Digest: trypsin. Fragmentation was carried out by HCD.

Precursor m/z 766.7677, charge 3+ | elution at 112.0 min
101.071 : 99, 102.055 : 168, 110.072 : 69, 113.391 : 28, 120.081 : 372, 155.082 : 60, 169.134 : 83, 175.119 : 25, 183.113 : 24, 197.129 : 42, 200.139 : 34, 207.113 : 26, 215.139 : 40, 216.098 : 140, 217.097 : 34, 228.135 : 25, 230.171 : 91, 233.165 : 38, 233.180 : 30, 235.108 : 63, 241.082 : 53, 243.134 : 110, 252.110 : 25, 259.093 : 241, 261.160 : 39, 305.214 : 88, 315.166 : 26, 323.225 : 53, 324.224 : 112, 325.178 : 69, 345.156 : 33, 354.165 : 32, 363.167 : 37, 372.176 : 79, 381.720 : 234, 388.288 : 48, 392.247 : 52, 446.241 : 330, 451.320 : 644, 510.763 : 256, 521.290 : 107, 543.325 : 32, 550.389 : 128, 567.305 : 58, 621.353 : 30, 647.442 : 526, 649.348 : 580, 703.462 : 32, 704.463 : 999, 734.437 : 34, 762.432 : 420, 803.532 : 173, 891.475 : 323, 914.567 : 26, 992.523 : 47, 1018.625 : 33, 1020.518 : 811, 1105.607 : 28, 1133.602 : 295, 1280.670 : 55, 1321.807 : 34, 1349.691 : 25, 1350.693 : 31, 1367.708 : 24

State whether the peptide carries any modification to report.
Yes, as follows: a TMTpro tag on the N-terminus and a TMTpro tag on K15.

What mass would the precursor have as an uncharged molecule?
Computed: 2297.281 Da. Method: (m/z − 1.00728) × 3.

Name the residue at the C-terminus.
Lysine, symbol K.

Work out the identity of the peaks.
451.320 y_1; 550.389 y_2; 647.442 y_3; 324.224 y_3++; 704.463 y_4; 803.532 y_5; 1018.625 y_7; 392.247 b_1; 521.290 b_2; 649.348 b_3; 762.432 b_4; 891.475 b_5; 1020.518 b_6; 1133.602 b_7; 1280.670 b_8; 1367.708 b_9; 914.567 y_6-NH3; 1349.691 b_9-H2O; 621.353 a_3; 734.437 a_4; 992.523 a_6; 1105.607 a_7; 155.082 internal GP; 169.134 internal PV-CO; 197.129 internal PV; 200.139 internal QV-CO; 207.113 internal FS-CO; 215.139 internal LE-CO; 216.098 internal SQ; 217.097 internal FS-H2O; 228.135 internal QV; 233.165 internal LF-CO; 235.108 internal FS; 241.082 internal EE-H2O; 243.134 internal LE; 259.093 internal EE; 261.160 internal LF; 315.166 internal SQV; 345.156 internal FSQ-H2O; 354.165 internal LEE-H2O; 363.167 internal FSQ; 372.176 internal LEE; 101.071 imm(Q); 102.055 imm(E); 120.081 imm(F); 305.214 intact tag; 1350.693 b_9-H2O 13C

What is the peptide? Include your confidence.
[TMTpro]-SEQLEELFSQVGPVK[TMTpro]
Match confidence: 0.99